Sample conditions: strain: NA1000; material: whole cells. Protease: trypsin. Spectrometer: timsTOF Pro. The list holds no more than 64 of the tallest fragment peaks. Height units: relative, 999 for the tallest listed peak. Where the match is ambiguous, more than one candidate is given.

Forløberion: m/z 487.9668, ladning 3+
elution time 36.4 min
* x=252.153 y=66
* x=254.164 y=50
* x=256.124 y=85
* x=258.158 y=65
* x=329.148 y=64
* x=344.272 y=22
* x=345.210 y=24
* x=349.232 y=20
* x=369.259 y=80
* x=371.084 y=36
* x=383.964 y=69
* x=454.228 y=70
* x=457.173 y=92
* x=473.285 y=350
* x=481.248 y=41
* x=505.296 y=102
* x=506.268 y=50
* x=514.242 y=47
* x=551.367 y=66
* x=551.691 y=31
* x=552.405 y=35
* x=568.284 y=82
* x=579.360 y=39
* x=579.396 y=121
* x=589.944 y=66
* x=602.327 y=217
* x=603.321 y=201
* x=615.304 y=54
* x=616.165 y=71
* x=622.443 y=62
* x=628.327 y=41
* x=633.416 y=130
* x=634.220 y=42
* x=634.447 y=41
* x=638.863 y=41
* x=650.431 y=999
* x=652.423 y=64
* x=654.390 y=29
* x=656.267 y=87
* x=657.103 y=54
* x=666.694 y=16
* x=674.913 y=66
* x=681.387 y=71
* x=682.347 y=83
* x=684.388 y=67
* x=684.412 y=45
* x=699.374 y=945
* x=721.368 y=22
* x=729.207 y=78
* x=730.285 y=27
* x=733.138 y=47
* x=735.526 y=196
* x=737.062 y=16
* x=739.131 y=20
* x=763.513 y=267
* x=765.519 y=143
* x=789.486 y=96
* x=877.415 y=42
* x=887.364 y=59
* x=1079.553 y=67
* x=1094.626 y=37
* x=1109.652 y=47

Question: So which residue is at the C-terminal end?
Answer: Residue: arginine (R).

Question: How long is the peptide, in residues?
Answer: 13 residues.

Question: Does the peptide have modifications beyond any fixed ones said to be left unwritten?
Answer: The answer is no.

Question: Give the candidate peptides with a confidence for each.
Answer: IVRPIAIPELNAR (almost certain, 99%)

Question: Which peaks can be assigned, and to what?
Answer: [(369.259, "b3"), (454.228, "int. PELN"), (473.285, "y4"), (579.396, "b5"), (602.327, "y5"), (633.416, "b6-NH3"), (650.431, "b6"), (674.913, "y12^2"), (682.347, "y6-NH3"), (699.374, "y6"), (735.526, "a7"), (763.513, "b7")]

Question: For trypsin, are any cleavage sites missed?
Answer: The peptide contains none.

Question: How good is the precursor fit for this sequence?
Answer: Theoretical m/z 487.9682; mass error -2.8 ppm.